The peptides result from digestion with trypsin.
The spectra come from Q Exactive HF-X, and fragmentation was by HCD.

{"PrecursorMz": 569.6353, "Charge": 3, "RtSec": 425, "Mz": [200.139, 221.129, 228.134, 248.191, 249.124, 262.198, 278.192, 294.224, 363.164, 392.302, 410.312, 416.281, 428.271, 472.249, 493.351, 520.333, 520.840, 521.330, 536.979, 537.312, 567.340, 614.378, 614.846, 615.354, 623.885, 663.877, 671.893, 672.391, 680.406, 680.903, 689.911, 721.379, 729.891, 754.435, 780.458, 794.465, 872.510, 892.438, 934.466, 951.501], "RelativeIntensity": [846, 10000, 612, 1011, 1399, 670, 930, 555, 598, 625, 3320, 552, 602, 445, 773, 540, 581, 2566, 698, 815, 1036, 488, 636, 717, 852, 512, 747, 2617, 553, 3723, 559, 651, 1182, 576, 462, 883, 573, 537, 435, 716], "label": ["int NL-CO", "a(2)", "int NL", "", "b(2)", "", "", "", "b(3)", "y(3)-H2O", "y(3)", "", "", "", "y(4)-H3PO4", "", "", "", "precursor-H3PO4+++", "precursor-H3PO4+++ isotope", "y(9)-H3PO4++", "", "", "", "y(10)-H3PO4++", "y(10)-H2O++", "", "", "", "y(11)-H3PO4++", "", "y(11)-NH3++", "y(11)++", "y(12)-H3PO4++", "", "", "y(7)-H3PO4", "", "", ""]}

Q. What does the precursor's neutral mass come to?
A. Computed: 1705.884 Da. Method: (m/z − 1.00728) × 3.

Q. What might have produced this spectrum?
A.
  TFNLEK(+4)QNHT(ph)PR(+6)K(+4), 99%

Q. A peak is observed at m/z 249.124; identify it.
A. The peak at m/z 249.124 is assigned to b(2), which represents the first 2 residues (TF), charge 1+.

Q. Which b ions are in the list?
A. b2 and b3.

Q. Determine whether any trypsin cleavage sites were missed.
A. Missed cleavages: none.

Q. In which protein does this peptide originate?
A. Non-POU domain-containing octamer-binding protein (NONO, Q15233), residues 6 to 18.